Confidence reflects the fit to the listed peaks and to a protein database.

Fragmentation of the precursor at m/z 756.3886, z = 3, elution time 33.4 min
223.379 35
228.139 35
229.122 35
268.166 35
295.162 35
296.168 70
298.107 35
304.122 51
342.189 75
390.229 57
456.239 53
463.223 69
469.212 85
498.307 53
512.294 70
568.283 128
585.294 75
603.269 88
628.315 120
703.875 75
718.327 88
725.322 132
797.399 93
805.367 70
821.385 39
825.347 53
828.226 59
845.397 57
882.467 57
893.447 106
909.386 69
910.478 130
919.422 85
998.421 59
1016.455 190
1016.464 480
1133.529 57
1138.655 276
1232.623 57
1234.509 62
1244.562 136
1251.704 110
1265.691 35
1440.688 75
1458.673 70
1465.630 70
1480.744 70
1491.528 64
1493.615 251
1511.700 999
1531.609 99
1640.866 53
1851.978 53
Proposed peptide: LVGQGATAVLLDLPNSDGEAQAK, 90%
Modified residues: none
Molecular formula: C97H163N27O35
Explained intensity: 27%
Bonds covered: 7 of 22
Organism: Camelus dromedarius
What each peak is:
  585.294 y6-H2O
  718.327 y7
  805.367 y8
  919.422 y9
  998.421 y10-H2O
  1016.464 y10
  1138.655 b12
  1244.562 y12
  1251.704 b13
  1640.866 y16
  1851.978 y19-H2O

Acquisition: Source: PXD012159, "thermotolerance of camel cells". Organism: Camelus dromedarius. Sample conditions: material: cells. Proteins were proteolysed with trypsin. Spectra from TripleTOF 5600.